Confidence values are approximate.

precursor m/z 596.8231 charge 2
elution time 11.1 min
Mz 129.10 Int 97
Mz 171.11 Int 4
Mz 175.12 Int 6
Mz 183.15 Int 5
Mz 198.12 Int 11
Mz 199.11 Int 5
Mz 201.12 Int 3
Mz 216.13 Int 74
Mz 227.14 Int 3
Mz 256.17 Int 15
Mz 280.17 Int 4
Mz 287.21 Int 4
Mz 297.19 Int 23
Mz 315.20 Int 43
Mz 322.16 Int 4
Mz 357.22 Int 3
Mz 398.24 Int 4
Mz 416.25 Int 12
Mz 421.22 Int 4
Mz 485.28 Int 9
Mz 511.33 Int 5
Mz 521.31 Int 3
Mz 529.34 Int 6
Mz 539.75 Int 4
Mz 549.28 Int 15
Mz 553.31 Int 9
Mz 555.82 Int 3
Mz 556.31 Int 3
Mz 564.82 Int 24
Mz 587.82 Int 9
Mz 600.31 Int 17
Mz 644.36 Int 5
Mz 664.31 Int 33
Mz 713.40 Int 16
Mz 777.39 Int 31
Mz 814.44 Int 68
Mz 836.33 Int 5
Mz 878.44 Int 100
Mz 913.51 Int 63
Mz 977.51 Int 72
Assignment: SKVTIDQVM[+15.9949]R
Estimated confidence: 0.99
Elemental formula: C49H89N15O17S
Theoretical neutral mass: 1191.6282 Da
Mass error: +2.9 ppm
Backbone bonds with an ion: 9 of 9
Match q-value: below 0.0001
Protein: Acetyl-CoA C-acetyltransferase (MMP1212, Q6LXY2)
Protein positions: 184-193
Species: Methanococcus maripaludis
Observed mass: 1191.632 Da
Order not shown by the fragments: none
Labelled peaks:
Mz 129.10 Int 97 ?
Mz 171.11 Int 4 ?
Mz 175.12 Int 6 y1
Mz 183.15 Int 5 ?
Mz 198.12 Int 11 b2-H2O
Mz 199.11 Int 5 b2-NH3
Mz 201.12 Int 3 internal VT
Mz 216.13 Int 74 b2
Mz 227.14 Int 3 ?
Mz 256.17 Int 15 b5-H2O++
Mz 280.17 Int 4 ?
Mz 287.21 Int 4 a3
Mz 297.19 Int 23 b3-H2O
Mz 315.20 Int 43 b3
Mz 322.16 Int 4 y2
Mz 357.22 Int 3 ?
Mz 398.24 Int 4 b4-H2O
Mz 416.25 Int 12 b4
Mz 421.22 Int 4 y3
Mz 485.28 Int 9 y4-CH4SO
Mz 511.33 Int 5 b5-H2O
Mz 521.31 Int 3 y9-CH4SO++
Mz 529.34 Int 6 b5
Mz 539.75 Int 4 ?
Mz 549.28 Int 15 y4
Mz 553.31 Int 9 y9++
Mz 555.82 Int 3 ?
Mz 556.31 Int 3 ?
Mz 564.82 Int 24 p-CH4SO++
Mz 587.82 Int 9 p-H2O++
Mz 600.31 Int 17 y5-CH4SO
Mz 644.36 Int 5 b6
Mz 664.31 Int 33 y5
Mz 713.40 Int 16 y6-CH4SO
Mz 777.39 Int 31 y6
Mz 814.44 Int 68 y7-CH4SO
Mz 836.33 Int 5 ?
Mz 878.44 Int 100 y7
Mz 913.51 Int 63 y8-CH4SO
Mz 977.51 Int 72 y8

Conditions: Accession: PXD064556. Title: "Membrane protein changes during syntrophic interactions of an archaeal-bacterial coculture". Species listed for the study: Nitratidesulfovibrio vulgaris str. Hildenborough and Methanococcus maripaludis S2. Conditions of this sample: treatment: monoculture; material: whole cells; medium: CCMA medium, anaerobic, 37 °C; time: stationary phase. Proteolysis: trypsin. Acquisition: HCD on Orbitrap Exploris 480.